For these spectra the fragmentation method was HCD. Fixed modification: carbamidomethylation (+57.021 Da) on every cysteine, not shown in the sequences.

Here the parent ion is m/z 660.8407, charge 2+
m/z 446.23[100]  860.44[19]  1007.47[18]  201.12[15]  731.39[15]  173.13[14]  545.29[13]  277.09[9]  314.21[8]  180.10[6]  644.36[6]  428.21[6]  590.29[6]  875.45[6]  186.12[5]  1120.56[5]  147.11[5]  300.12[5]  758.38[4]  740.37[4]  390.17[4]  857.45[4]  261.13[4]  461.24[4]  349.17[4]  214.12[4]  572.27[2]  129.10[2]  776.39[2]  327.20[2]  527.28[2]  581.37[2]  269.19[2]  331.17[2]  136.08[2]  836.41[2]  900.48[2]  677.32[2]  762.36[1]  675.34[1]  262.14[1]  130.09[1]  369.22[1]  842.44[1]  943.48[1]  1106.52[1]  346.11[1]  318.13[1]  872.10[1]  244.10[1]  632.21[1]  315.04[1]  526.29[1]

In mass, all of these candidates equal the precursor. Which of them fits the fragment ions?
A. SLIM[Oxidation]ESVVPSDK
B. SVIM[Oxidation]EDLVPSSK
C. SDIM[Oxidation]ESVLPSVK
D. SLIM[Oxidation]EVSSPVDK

SLIM[Oxidation]ESVVPSDK, labeled A. Matching b and y ions: 17 for A, 1 for B, 1 for C and 12 for D.

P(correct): 99%
Peak labels: [(129.10, "y1-H2O"), (130.09, "y1-NH3"), (147.11, "y1"), (173.13, "a2"), (201.12, "b2"), (261.13, "int. IM[Oxidation]"), (262.14, "y2"), (277.09, "int. M[Oxidation]E"), (300.12, "int. PSD"), (314.21, "b3"), (331.17, "y3-H2O"), (349.17, "y3"), (390.17, "int. IM[Oxidation]E"), (428.21, "y4-H2O"), (446.23, "y4"), (461.24, "b4"), (527.28, "y5-H2O"), (545.29, "y5"), (572.27, "b5-H2O"), (590.29, "b5"), (644.36, "y6"), (677.32, "b6"), (731.39, "y7"), (758.38, "b7-H2O"), (776.39, "b7"), (857.45, "b8-H2O"), (860.44, "y8"), (875.45, "b8"), (943.48, "y9-CH4SO"), (1007.47, "y9"), (1120.56, "y10")]